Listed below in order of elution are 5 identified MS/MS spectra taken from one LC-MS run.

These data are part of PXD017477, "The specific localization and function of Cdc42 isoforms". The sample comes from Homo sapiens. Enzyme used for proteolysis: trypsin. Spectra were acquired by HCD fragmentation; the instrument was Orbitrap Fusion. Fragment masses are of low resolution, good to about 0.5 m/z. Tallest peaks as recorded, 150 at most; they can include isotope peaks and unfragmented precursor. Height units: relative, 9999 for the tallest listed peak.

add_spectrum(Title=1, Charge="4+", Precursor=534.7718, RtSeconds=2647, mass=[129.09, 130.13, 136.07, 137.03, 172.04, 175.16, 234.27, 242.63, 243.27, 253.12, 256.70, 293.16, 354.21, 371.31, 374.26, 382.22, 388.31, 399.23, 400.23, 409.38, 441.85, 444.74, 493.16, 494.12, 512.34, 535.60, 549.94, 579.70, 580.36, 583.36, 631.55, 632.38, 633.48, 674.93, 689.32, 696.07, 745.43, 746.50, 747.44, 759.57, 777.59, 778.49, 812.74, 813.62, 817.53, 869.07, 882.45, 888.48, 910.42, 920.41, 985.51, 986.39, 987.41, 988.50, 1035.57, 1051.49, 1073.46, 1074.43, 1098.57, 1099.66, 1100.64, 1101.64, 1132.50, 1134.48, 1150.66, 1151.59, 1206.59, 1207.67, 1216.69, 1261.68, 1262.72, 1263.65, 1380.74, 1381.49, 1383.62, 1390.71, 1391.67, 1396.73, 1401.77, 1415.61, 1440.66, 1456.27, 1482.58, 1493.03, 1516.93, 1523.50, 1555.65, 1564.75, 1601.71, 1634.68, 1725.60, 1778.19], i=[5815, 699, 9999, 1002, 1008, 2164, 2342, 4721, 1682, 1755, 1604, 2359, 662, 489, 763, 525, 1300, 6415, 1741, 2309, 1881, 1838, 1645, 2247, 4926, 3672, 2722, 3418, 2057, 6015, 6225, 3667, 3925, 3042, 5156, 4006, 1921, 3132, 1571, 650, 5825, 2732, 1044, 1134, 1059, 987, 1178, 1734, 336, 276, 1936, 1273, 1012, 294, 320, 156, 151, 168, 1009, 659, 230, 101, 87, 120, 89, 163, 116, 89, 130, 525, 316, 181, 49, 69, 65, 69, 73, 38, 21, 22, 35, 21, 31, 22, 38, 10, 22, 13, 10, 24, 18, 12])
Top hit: RQNIAYEYLCHLEEAKR
Match probability: 0.90
Interpreted peaks: a1 129.09, immonium Y 136.07, y1 175.16, b4(2+) 256.70, a3 371.31, y3 374.26, b3-NH3 382.22, b3 399.23, b3 M+1 400.23, y7(2+) 441.85, y8(2+) 493.16, b4 512.34, y9(2+) 549.94, y14(3+) 580.36, b5 583.36, y10(2+) 631.55, y5 632.38, y11(2+) 696.07, y6 745.43, b6 746.50, b6 M+1 747.44, y12(2+) 777.59, y13(2+) 812.74, b13(2+) 817.53, y8 985.51, y8 M+1 986.39, y9 1098.57, y9 M+1 1099.66, b9 1151.59, y10 1261.68, y10 M+1 1262.72, y11 1390.71, b11 1391.67

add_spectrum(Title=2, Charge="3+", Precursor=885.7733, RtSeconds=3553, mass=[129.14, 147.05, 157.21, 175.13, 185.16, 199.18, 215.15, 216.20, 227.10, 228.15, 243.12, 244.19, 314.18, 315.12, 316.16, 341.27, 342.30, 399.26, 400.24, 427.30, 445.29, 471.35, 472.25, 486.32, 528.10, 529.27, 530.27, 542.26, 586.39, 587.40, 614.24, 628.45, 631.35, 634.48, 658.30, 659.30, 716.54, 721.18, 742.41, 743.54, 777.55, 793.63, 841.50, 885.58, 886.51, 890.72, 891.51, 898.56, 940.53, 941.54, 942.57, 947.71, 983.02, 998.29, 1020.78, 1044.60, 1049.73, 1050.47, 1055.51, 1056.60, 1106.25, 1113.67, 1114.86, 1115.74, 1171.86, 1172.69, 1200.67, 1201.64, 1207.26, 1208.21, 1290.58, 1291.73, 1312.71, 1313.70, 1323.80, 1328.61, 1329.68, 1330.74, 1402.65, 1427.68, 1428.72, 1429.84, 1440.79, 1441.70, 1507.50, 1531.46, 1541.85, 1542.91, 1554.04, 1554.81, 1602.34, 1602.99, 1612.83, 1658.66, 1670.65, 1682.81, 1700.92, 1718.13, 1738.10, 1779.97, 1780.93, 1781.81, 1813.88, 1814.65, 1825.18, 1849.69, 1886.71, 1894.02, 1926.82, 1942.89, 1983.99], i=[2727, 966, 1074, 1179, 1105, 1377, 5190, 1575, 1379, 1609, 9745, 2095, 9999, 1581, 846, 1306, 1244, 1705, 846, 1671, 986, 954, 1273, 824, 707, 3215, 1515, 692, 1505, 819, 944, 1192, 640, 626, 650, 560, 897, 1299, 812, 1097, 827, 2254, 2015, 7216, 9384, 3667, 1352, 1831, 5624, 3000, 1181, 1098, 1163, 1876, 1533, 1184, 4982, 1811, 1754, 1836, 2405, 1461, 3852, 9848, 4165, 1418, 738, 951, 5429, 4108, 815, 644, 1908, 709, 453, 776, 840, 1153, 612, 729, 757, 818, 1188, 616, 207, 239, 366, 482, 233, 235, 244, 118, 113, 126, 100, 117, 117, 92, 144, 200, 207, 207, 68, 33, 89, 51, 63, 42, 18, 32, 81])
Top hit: LEALMCTNPEIKQEDPTNVGPEVK
Match probability: 0.90
Interpreted peaks: y1-H2O 129.14, y1 147.05, a2 215.15, y2-H2O 228.15, b2 243.12, b3 314.18, a4 399.26, b4 427.30, y4 472.25, y5 529.27, y5 M+1 530.27, y6 628.45, y13(2+) 721.18, y7 742.41, y14(2+) 777.55, y16(2+) 890.72, y9 940.53, y9 M+1 941.54, y17(2+) 947.71, y18(2+) 998.29, y19(2+) 1049.73, y10 1055.51, y20-H2O(2+) 1106.25, y20(2+) 1114.86, y21(2+) 1171.86, y22(2+) 1207.26, y12 1312.71, y12 M+1 1313.70, y13 1440.79, y13 M+1 1441.70, y15 1682.81, y16 1779.97, y16 M+1 1780.93, y17 1894.02

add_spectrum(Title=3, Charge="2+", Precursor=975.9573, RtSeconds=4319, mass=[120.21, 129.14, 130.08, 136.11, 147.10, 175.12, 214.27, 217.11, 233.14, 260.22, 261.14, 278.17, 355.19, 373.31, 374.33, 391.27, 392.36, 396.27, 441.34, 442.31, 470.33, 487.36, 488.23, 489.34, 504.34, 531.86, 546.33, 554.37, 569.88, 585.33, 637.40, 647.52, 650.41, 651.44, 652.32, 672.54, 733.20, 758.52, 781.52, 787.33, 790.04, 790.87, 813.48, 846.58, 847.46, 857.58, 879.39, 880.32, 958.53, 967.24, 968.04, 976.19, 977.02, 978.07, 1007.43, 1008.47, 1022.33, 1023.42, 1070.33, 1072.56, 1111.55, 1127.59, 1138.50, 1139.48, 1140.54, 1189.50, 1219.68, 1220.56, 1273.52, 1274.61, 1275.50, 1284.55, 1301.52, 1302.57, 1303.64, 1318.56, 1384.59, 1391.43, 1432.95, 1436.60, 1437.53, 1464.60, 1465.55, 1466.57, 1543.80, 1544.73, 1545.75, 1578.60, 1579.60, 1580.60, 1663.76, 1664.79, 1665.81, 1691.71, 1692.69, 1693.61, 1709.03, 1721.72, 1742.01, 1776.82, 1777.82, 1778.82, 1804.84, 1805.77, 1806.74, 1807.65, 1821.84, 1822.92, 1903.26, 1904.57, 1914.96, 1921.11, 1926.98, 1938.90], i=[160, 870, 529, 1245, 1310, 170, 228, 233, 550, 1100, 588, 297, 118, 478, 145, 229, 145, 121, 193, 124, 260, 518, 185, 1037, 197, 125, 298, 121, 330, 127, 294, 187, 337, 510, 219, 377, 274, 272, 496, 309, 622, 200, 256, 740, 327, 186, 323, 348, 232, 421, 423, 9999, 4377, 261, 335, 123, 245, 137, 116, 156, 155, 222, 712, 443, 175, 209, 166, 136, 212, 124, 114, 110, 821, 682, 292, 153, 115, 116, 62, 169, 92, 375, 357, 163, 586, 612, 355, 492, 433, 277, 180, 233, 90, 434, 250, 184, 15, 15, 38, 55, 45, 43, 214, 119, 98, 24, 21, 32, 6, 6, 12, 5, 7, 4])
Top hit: LFECDRDQMYYNLLK
Match probability: 0.90
Interpreted peaks: immonium F 120.21, y1-H2O 129.14, immonium Y 136.11, y1 147.10, a2 233.14, y2 260.22, y3-H2O 355.19, y3 373.31, y3 M+1 374.33, y4-NH3 470.33, y4 487.36, y4 M+1 488.23, b8(2+) 504.34, b9(2+) 569.88, y5 650.41, b10(2+) 651.44, y10(2+) 672.54, y12(2+) 781.52, b12(2+) 790.04, y6 813.48, b7 879.39, precursor-H2O(2+) 967.24, b8 1007.43, b8 M+1 1008.47, y8 1072.56, b9 1138.50, b9 M+1 1139.48, a10 1273.52, b10-NH3 1284.55, b10 1301.52, b10 M+1 1302.57, a11 1436.60, b11 1464.60, b11 M+1 1465.55, b12 1578.60, b12 M+1 1579.60, a13 1663.76, b13 1691.71, b13 M+1 1692.69, a14 1776.82, b14 1804.84, b14 M+1 1805.77

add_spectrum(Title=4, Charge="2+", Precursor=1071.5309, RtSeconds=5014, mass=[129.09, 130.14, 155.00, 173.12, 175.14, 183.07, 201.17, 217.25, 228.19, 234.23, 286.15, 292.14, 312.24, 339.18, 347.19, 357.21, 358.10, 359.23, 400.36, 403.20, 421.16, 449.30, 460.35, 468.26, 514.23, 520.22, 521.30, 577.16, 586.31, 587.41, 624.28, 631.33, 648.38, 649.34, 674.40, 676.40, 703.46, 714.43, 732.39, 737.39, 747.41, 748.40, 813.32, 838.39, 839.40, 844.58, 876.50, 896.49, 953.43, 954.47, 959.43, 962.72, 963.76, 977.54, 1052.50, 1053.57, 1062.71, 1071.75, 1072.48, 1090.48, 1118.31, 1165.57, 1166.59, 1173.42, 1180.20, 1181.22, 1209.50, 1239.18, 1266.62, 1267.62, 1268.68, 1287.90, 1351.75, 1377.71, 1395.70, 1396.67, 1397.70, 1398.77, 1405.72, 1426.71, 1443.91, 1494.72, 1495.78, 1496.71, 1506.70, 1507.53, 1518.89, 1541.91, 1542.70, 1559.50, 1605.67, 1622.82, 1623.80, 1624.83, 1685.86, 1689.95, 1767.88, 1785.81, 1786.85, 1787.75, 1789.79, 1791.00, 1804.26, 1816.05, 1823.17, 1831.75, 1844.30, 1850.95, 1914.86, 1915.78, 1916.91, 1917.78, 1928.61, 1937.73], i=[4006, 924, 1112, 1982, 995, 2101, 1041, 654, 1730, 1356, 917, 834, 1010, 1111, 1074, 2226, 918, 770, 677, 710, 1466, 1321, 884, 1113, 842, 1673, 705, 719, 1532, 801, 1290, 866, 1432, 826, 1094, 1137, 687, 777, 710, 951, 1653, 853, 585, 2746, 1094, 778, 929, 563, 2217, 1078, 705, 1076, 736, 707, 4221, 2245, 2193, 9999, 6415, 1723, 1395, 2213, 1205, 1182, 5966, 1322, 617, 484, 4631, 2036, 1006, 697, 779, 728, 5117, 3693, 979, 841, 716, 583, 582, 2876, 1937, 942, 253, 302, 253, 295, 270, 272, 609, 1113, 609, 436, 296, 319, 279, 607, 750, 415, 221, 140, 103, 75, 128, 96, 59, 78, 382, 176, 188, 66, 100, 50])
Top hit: VKEYQVETIVDTLCTNMR
Match probability: 0.90
Interpreted peaks: y1 175.14, b2 228.19, b3-H2O 339.18, b3 357.21, y3-NH3 403.20, b4 520.22, y5 624.28, b5-NH3 631.33, b5 648.38, b12(2+) 703.46, y6 737.39, b6 747.41, b6 M+1 748.40, y7 838.39, y7 M+1 839.40, b7 876.50, y8 953.43, y8 M+1 954.47, b8-H2O 959.43, b8 977.54, y9 1052.50, y9 M+1 1053.57, precursor-H2O(2+) 1062.71, b9 1090.48, y10 1165.57, y10 M+1 1166.59, y11 1266.62, y11 M+1 1267.62, y12 1395.70, y12 M+1 1396.67, b12 1405.72, y13 1494.72, y13 M+1 1495.78, b13 1518.89, y14 1622.82, y14 M+1 1623.80, y15-H2O 1767.88, y15 1785.81, y15 M+1 1786.85, y16 1914.86, y16 M+1 1915.78

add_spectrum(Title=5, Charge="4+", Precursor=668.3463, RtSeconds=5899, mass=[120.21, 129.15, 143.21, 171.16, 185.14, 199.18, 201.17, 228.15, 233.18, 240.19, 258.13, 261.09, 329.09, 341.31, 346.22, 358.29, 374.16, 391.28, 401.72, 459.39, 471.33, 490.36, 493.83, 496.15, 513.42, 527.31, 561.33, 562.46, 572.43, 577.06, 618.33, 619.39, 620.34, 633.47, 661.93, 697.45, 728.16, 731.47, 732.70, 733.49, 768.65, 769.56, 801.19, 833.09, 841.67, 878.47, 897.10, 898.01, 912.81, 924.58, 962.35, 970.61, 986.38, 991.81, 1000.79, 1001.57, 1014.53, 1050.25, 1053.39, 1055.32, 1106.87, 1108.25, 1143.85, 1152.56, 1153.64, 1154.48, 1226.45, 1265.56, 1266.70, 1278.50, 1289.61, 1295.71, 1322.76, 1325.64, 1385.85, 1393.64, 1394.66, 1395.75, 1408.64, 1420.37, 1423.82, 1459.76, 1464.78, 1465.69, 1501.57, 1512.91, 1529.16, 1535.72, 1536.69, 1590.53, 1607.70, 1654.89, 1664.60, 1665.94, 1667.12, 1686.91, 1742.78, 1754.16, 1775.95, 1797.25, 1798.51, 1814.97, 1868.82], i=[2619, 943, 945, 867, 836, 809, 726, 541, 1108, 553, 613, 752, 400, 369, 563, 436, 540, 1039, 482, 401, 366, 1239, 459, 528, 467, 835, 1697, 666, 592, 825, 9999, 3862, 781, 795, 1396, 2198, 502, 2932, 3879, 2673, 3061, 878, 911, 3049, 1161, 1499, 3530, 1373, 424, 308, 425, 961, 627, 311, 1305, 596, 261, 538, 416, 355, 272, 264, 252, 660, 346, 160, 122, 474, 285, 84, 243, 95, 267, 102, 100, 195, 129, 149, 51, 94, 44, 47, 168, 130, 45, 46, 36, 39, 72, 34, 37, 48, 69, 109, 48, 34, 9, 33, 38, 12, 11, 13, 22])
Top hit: AVFWHSSTHVLGAAAEQFLGAVLCR
Match probability: 0.90
Interpreted peaks: immonium F 120.21, a2 143.21, b2 171.16, y2-NH3 261.09, y3-NH3 374.16, y3 391.28, y4 490.36, b9(2+) 527.31, y5 561.33, y5 M+1 562.46, b10(2+) 577.06, y6 618.33, y6 M+1 619.39, b11(2+) 633.47, b12(2+) 661.93, b13(2+) 697.45, y7 731.47, b14(2+) 732.70, b15(2+) 768.65, y16-NH3(2+) 801.19, b16(2+) 833.09, y8 or y17(2+) 878.47, b17(2+) 897.10, b18(2+) 970.61, b9 1053.39, b10 1152.56, b10 M+1 1153.64, b11 1265.56, b11 M+1 1266.70, b12 1322.76, b14 1464.78, b14 M+1 1465.69